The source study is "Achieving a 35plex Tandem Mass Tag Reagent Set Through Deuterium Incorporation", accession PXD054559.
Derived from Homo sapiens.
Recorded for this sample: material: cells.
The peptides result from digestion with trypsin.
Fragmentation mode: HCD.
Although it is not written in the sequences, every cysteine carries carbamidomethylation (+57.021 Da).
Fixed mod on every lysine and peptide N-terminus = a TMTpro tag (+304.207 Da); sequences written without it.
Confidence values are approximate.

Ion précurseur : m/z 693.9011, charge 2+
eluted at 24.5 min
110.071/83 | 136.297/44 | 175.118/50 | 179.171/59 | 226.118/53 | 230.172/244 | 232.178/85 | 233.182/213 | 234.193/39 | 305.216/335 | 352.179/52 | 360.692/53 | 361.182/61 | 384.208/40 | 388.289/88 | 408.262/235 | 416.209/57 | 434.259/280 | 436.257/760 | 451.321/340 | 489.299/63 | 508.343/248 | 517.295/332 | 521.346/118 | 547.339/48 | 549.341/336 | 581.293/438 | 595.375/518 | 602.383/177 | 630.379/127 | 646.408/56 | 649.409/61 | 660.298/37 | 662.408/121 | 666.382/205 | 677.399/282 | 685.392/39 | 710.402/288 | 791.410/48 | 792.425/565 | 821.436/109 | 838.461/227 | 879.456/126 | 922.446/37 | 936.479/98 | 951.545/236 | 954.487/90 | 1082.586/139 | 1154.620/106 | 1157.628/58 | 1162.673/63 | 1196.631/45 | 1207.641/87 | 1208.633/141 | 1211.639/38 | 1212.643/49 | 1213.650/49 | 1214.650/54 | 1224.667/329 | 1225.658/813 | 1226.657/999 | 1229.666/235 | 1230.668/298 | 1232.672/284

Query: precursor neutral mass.
Neutral mass: 1385.788 Da; formula: (m/z − 1.00728) × 2.

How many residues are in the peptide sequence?
Residue count: 7.

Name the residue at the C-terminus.
Lysine, symbol K.

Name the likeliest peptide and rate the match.
MIQDSGK
Match probability: 0.99

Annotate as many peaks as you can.
- b1, 436.257
- b4, 792.425
- y3, 595.375
- y1, 451.321
- b2, 549.341
- cleaved tag, 305.216
- y4, 710.402
- b3, 677.399
- y2, 508.343
- y6, 951.545
- a1, 408.262
- y5, 838.461
- b5, 879.456
- a2, 521.346
- y5-NH3, 821.436
- b6, 936.479
- a3, 649.409
- prec-NH3++, 685.392

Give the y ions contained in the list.
y1, y2, y3, y4, y5 and y6.

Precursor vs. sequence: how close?
The mass error is +3.1 ppm, as the calculated m/z is 693.8990.